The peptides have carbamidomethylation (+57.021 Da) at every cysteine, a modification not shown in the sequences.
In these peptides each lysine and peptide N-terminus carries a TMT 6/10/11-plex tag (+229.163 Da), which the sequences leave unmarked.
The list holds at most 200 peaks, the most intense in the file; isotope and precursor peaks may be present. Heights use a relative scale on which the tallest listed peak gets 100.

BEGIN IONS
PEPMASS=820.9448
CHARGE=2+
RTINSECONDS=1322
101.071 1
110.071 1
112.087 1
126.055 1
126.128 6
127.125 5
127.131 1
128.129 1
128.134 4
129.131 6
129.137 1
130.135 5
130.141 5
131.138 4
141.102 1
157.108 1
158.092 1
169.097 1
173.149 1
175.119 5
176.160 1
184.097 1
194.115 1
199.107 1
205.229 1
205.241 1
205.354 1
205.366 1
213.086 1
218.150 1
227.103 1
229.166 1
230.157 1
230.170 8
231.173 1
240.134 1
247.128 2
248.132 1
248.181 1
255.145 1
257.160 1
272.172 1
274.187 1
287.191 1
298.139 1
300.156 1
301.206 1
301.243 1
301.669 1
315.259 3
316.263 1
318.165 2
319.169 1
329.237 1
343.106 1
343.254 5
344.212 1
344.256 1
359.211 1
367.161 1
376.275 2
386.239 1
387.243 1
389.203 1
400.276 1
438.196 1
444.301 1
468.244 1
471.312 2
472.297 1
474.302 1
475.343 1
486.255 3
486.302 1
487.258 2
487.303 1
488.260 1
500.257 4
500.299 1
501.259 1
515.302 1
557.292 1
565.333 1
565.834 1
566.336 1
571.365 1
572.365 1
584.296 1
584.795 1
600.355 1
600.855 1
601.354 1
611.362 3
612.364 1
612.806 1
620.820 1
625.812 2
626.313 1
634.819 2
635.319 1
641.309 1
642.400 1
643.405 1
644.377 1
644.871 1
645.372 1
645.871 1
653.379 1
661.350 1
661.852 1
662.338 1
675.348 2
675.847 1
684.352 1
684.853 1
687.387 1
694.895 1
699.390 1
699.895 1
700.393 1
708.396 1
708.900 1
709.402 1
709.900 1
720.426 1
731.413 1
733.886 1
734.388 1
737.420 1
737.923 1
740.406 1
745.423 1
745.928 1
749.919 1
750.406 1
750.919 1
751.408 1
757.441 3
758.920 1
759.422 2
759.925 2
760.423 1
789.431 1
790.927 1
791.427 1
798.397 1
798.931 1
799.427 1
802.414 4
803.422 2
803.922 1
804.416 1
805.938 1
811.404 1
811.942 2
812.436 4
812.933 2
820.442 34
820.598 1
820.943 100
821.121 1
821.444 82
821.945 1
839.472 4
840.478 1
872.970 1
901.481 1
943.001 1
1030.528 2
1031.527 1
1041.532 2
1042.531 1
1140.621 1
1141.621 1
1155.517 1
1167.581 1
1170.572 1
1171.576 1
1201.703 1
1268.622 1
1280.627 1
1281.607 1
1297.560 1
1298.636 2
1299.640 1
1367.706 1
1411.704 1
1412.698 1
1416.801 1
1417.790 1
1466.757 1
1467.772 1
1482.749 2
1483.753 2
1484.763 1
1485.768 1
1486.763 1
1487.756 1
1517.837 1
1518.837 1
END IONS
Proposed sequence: IQESDVEHTVVR (prob. 0.99)
Modified residues: only the fixed ones; Calculated monoisotopic mass: 1639.8732 Da; Precursor error: +1.1 ppm; Share of listed intensity explained: 70%; Backbone bonds with an ion: 11 of 11; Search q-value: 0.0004; Specificity: one end was not made by the enzyme
Peak annotations:
imm. Q	101.071
imm. H	110.071
imm. R-NH3	112.087
reporter ion	126.128
reporter ion	127.125
reporter ion	127.131
reporter ion	128.129
reporter ion	128.134
reporter ion	129.131
reporter ion	129.137
reporter ion	130.135
reporter ion	130.141
reporter ion	131.138
y1-H2O	157.108
y1-NH3	158.092
y1	175.119
cleaved tag	230.170
cleaved tag isotope	231.173
y2-NH3	257.160
y2	274.187
a1	315.259
a1 isotope	316.263
b1	343.254
b1 isotope	344.256
b2	471.312
y4	474.302
b8++	584.296
b8++ isotope	584.795
b3	600.355
b3 isotope	601.354
y5	611.362
y5 isotope	612.364
b9-H2O++	625.812
b9-H2O++ isotope	626.313
b9++	634.819
b9++ isotope	635.319
y11-NH3++	641.309
b10-H2O++	675.348
b10-H2O++ isotope	675.847
b10++	684.352
b10++ isotope	684.853
b4	687.387
b11++	733.886
b11++ isotope	734.388
y6	740.406
b5	802.414
b5 isotope	803.422
p-H2O++	811.942
p-NH3++	812.436
p-NH3++ isotope	812.933
p++	820.943
p++ isotope	821.444
p++ 2nd isotope	821.945
y7	839.472
y7 isotope	840.478
b6	901.481
b7	1030.528
b7 isotope	1031.527
y9	1041.532
y9 isotope	1042.531
b8	1167.581
y10	1170.572
y10 isotope	1171.576
b9	1268.622
y11-H2O	1280.627
y11-NH3	1281.607
y11	1298.636
y11 isotope	1299.640
b10	1367.706
b11	1466.757
b11 isotope	1467.772

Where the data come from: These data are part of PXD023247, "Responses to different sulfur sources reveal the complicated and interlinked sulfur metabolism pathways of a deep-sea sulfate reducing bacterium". Biological source: Oceanidesulfovibrio marinus. The sample: run type: fraction series; strain: CS1; material: cells. The enzyme used for digestion was trypsin. The instrument was Q Exactive Plus, and the fragmentation method was HCD.